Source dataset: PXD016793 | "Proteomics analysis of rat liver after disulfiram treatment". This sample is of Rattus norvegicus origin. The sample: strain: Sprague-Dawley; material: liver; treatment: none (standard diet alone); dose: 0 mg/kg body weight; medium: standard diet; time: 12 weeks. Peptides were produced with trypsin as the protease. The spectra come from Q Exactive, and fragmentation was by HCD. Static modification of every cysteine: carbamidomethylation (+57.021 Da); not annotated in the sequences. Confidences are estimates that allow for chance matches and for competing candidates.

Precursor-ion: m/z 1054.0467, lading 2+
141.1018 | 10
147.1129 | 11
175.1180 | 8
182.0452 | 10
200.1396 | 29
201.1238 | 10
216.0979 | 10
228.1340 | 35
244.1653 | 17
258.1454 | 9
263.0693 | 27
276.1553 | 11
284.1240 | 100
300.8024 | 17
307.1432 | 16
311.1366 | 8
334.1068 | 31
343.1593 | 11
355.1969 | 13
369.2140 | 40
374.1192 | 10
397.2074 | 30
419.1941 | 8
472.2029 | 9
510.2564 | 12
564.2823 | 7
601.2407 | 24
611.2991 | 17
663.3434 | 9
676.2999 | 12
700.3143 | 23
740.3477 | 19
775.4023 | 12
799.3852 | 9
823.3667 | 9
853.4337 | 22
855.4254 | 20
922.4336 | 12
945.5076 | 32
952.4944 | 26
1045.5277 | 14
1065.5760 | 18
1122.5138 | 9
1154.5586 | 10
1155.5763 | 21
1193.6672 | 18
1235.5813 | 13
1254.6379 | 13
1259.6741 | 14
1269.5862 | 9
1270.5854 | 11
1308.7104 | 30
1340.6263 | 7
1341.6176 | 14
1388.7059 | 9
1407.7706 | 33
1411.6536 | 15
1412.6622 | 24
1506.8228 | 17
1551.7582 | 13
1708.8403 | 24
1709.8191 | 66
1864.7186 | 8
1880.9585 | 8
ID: NLDEEVVDKIVLETSFEK
Conf.: very strong
Lower-ranked matches: -
Calculated mass: 2106.0732 Da
Error: +2.7 ppm
Backbone bonds with an ion: 15 of 17
Peak identities: y1 at 147.1129 | y2 at 276.1553 | y4 at 510.2564 | y5 at 611.2991 | y6 at 740.3477 | y7 at 853.4337 | y8 at 952.4944 | y9 at 1065.5760 | y10 at 1193.6672 | y11 at 1308.7104 | y12 at 1407.7706 | y13 at 1506.8228 | b2 at 228.1340 | b3 at 343.1593 | b4 at 472.2029 | b5 at 601.2407 | b6 at 700.3143 | b7 at 799.3852 | b10 at 1155.5763 | b11 at 1254.6379 | y2-H2O at 258.1454 | a2 at 200.1396 | prec-NH3++ at 1045.5277 | internal DEE at 374.1192